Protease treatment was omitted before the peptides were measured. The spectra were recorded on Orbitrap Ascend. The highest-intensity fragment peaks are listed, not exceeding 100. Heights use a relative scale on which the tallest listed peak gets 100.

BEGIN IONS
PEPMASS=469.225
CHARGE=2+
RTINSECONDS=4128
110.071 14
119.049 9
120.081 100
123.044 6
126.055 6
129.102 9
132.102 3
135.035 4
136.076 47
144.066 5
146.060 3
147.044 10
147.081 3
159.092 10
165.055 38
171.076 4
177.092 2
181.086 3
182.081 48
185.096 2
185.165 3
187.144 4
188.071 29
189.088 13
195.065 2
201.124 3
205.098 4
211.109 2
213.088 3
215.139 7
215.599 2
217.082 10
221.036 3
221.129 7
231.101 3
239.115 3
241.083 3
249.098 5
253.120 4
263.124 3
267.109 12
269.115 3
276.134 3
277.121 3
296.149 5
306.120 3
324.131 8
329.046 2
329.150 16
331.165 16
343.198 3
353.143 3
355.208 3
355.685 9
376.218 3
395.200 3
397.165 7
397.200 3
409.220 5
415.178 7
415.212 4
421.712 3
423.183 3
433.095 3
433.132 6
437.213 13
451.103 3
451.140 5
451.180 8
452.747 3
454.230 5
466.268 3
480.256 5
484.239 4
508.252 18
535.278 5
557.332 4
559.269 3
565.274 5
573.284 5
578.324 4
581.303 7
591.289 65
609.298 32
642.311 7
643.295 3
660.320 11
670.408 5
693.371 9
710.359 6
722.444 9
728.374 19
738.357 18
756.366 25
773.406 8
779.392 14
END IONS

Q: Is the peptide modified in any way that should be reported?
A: No, nothing to report.

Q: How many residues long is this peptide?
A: The peptide is 8 residues long.

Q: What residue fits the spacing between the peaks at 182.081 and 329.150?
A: Between the peaks lies a gap of 147.069, matching phenylalanine (F), for which the residue mass is 147.068.

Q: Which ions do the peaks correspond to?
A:
* 182.081 = y1 +Y
* 329.150 = y2 +F
* 267.109 = b2 +HE
* 324.131 = b3 +G
* 437.213 = b4 +L
* 508.252 = b5 +A
* 609.298 = b6 +T
* 756.366 = b7 +F
* 249.098 = b2-H2O
* 306.120 = b3-H2O
* 591.289 = b6-H2O
* 296.149 = b6-H2O^2
* 738.357 = b7-H2O
* 239.115 = a2
* 409.220 = a4
* 480.256 = a5
* 581.303 = a6
* 728.374 = a7
* 343.198 = internal GLAT
* 110.071 = immonium H
* 120.081 = immonium F
* 136.076 = immonium Y

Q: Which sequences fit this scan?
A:
1) HEGLATFY (confidence 99%)

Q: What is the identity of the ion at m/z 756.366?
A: The peak at m/z 756.366 comes from b7, that is, the first 7 residues (HEGLATF), charge 1+.

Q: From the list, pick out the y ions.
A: y1 and y2.